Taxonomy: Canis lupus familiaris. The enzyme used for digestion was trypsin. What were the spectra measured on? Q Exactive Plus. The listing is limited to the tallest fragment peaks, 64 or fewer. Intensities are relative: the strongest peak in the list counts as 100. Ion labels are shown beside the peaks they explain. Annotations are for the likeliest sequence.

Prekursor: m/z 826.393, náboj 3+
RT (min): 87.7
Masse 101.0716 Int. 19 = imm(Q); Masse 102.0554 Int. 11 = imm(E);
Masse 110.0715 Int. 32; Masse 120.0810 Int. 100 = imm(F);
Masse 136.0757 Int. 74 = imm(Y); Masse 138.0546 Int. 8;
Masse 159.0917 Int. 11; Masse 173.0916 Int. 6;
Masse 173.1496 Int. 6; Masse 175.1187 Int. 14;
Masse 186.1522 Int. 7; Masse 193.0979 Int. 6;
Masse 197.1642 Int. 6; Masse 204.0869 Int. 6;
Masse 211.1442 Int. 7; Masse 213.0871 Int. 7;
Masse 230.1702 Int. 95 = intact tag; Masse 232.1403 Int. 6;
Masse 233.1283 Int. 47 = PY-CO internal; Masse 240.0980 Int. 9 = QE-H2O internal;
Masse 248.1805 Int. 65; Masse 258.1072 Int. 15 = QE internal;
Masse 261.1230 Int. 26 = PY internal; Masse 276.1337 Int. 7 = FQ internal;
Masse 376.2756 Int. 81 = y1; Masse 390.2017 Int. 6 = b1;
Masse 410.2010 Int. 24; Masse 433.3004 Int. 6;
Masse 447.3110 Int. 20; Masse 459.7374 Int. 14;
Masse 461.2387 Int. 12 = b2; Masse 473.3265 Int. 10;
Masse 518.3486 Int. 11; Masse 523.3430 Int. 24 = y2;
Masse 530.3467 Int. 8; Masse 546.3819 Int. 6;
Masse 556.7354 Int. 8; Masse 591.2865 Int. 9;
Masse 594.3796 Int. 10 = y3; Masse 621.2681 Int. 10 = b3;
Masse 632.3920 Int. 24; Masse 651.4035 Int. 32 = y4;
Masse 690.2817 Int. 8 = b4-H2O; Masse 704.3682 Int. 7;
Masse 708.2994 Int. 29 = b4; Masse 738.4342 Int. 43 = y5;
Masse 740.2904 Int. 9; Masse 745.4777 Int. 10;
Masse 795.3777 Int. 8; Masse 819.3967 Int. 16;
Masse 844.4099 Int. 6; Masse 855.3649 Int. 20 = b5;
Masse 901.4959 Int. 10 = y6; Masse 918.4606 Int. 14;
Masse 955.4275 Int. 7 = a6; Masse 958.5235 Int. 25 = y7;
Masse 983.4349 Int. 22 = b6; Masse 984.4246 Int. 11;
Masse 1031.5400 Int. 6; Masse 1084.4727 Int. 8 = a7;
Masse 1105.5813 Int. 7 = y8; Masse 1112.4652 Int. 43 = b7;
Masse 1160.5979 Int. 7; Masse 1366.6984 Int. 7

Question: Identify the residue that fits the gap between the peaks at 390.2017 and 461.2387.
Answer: Between the peaks lies a gap of 71.0370, matching alanine (A), for which the residue mass is 71.0371.

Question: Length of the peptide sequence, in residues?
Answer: The peptide has 17 residues.

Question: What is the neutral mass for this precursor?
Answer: 2476.157 Da, calculated as (m/z − 1.00728) × 3.

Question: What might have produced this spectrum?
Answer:
* (+229.16)-C(+57.02)AC(+57.02)SFQEPYFGYSGAFK(+229.16)	99%

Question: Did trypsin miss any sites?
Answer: None were missed.

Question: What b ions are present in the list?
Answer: b1, b2, b3, b4, b5, b6 and b7.